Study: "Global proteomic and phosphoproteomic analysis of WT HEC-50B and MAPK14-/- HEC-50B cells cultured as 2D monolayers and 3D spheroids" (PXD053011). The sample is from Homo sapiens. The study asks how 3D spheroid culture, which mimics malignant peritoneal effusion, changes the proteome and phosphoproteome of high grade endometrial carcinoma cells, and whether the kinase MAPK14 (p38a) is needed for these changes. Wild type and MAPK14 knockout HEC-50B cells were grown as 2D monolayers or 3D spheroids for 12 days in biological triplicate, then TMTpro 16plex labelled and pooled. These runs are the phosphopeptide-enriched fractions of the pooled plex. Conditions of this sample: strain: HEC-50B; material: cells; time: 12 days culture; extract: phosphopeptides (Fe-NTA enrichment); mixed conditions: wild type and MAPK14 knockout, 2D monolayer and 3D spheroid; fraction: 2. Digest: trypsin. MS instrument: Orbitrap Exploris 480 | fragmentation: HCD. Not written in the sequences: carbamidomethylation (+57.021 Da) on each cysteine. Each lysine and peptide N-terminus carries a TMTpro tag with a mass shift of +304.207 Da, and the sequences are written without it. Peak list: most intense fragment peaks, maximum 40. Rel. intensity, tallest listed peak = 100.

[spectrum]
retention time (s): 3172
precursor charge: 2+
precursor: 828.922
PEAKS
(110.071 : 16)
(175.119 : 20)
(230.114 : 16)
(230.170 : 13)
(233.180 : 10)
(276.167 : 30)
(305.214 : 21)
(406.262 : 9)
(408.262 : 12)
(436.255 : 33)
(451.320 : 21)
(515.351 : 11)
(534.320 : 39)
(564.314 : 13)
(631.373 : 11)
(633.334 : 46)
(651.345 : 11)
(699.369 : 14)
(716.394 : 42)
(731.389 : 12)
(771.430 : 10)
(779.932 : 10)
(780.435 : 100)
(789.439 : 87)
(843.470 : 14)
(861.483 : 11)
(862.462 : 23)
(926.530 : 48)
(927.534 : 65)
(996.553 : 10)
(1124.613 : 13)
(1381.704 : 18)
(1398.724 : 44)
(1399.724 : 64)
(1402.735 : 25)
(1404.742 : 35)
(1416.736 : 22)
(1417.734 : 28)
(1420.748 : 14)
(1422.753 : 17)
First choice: MQS[Phospho]PIPLTETR
Reliability: 0.99
PTMs: phosphorylation on S3 | Elemental formula: C62[13C]7H119N16[15N]2O24PS | Theoretical neutral mass: 1655.8278 Da | Intensity explained: 29% | Source protein: Cytoplasmic tRNA 2-thiolation protein 2 (CTU2, Q2VPK5) | Protein positions: 417-427 | Observed mass: 1655.829 Da | Peptide ends: one end was not made by the enzyme | Residues whose order the peaks leave open: P4-I5, P6-E9
Labelled peaks:
175.119	y1
276.167	y2
305.214	whole tag
408.262	a1
436.255	b1
564.314	b2
633.334	b3-H3PO4
699.369	y6-NH3
716.394	y6
779.932	prec-H3PO4^2
843.470	b5-H3PO4
926.530	y8